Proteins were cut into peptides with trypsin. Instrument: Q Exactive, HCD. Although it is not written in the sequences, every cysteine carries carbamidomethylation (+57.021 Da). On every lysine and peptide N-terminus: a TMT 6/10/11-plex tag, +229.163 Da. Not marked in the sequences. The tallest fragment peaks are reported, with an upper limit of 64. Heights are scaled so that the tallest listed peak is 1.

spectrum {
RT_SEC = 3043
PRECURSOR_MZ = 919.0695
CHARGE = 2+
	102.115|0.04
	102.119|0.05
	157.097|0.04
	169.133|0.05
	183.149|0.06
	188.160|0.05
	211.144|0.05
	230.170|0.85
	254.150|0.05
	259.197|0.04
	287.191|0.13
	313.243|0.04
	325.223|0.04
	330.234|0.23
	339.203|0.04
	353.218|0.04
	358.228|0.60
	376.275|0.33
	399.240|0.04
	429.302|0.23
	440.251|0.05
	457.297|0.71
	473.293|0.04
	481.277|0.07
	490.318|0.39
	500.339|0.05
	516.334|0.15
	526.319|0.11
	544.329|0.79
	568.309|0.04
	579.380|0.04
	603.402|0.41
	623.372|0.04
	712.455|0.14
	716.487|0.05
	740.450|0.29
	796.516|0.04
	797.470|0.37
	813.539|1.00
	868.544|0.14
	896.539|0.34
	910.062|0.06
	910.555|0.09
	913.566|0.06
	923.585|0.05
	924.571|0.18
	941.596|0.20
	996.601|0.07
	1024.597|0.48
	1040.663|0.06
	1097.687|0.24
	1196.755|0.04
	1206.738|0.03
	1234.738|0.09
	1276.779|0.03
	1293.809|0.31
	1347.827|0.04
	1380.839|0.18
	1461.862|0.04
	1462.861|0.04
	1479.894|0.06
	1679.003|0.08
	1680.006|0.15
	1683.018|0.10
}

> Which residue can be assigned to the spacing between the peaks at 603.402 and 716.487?
That is a gap of 113.085, so it matches leucine or isoleucine (L/I) (residue mass 113.084).

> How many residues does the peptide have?
14 residues long.

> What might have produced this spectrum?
{"GAVSPVGVQPILNK": 0.99}

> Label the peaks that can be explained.
157.10 int VG; 183.15 int PI-CO; 211.14 int PI; 230.17 tag ion; 254.15 int PVG; 259.20 a1; 287.19 b1; 330.23 a2; 339.20 int QPI; 353.22 int PVGV; 358.23 b2; 376.28 y1; 429.30 a3; 457.30 b3; 473.29 y2-NH3; 481.28 int PVGVQ; 490.32 y2; 516.33 a4; 526.32 b4-H2O; 544.33 b4; 603.40 y3; 623.37 b5-H2O; 712.46 a6; 716.49 y4; 740.45 b6; 796.52 y5-NH3; 797.47 b7; 813.54 y5; 868.54 a8; 896.54 b8; 910.06 parent-H2O^2; 910.56 parent-NH3^2; 924.57 y6-NH3; 941.60 y6; 996.60 a9; 1024.60 b9; 1040.66 y7; 1097.69 y8; 1196.76 y9; 1206.74 a11; 1234.74 b11; 1276.78 y10-NH3; 1293.81 y10; 1347.83 b12; 1380.84 y11; 1461.86 b13; 1462.86 b13 iso1

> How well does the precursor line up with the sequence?
m/z (calc) = 919.0692; error = +0.3 ppm.

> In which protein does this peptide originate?
Haptoglobin (Hp, P06866), residues 264 to 277.

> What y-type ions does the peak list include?
y1, y2, y3, y4, y5, y6, y7, y8, y9, y10 and y11.

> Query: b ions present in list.
b1, b2, b3, b4, b6, b7, b8, b9, b11, b12 and b13.